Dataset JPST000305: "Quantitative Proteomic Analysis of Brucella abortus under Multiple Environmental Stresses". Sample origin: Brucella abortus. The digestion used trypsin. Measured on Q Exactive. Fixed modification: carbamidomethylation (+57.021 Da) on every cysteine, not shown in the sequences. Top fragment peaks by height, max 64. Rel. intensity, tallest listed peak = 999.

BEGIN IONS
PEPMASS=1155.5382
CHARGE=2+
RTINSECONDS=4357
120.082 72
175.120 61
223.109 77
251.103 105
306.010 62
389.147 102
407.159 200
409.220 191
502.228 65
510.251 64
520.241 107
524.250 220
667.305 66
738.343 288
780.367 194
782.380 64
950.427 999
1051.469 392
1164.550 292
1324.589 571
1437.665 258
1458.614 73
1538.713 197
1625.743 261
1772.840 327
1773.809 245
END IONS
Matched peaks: 950.427 [y8]; 1324.589 [y11]; 1051.469 [y9]; 1772.840 [y15]; 1164.550 [y10]; 738.343 [y6]; 1625.743 [y14]; 1437.665 [y12]; 524.250 [y4]; 407.159 [b4-H2O]; 1538.713 [y13]; 409.220 [y3]; 520.241 [b5-H2O]; 251.103 [b2]; 223.109 [a2]; 120.082 [imm F]; 667.305 [b6-H2O]; 175.120 [y1]
Suggested sequence: SYSSIFSTLCLTPDVDDAYR
Match probability: 99%
Modifications: only the fixed ones; Elemental formula: C101H152N24O36S; Calculated mass: 2309.0522 Da; Intensity explained: 84%; Bonds covered: 13 of 19; Neutral mass: 2309.062 Da